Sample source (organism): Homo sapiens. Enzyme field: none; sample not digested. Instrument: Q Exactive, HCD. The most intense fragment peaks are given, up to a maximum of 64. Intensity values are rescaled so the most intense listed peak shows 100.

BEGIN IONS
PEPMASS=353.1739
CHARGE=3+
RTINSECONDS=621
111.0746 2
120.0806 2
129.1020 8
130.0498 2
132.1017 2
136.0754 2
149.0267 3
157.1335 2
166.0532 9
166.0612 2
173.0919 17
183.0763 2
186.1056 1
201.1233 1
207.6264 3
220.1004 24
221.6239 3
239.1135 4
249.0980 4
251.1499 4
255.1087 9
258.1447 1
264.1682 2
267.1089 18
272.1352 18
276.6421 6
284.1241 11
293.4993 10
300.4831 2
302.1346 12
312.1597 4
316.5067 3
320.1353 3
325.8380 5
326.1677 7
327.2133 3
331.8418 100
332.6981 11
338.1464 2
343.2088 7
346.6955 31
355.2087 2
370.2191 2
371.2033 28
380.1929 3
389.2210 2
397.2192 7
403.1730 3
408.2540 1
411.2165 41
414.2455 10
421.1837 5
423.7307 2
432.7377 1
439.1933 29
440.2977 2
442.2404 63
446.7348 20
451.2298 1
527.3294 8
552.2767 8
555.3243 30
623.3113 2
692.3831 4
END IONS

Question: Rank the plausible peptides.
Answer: DRVAIHEAM(ox) (0.99)

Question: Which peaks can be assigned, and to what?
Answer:
* 166.0532 = y1 +M(ox)
* 272.1352 = b2 +DR
* 371.2033 = b3 +V
* 186.1056 = b3^2+
* 442.2404 = b4 +A
* 221.6239 = b4^2+
* 555.3243 = b5 +I
* 692.3831 = b6 +H
* 346.6955 = b6^2+
* 411.2165 = b7^2+ +E
* 446.7348 = b8^2+ +A
* 173.0919 = y2-CH4SO
* 302.1346 = y3-CH4SO
* 439.1933 = y4-CH4SO
* 552.2767 = y5-CH4SO
* 623.3113 = y6-CH4SO
* 255.1087 = b2-NH3
* 343.2088 = a3
* 414.2455 = a4
* 527.3294 = a5
* 331.8418 = precursor-CH4SO^3+
* 239.1135 = int HE-CO
* 249.0980 = int HE-H2O
* 251.1499 = int IH
* 267.1089 = int HE
* 320.1353 = int HEA-H2O
* 327.2133 = int RVA
* 338.1464 = int HEA
* 380.1929 = int IHE
* 440.2977 = int RVAI
* 451.2298 = int AIHE

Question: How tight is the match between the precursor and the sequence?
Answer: Theory gives m/z 353.1747; the error is then -2.2 ppm.

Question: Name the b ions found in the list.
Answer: b2, b3, b4, b5, b6, b7 and b8.

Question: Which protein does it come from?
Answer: DNA replication licensing factor MCM5 (MCM5, P33992), residues 454 to 462.

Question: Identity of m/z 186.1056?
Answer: The ion b3^2+ accounts for m/z 186.1056: the first 3 residues (DRV), charge 2+.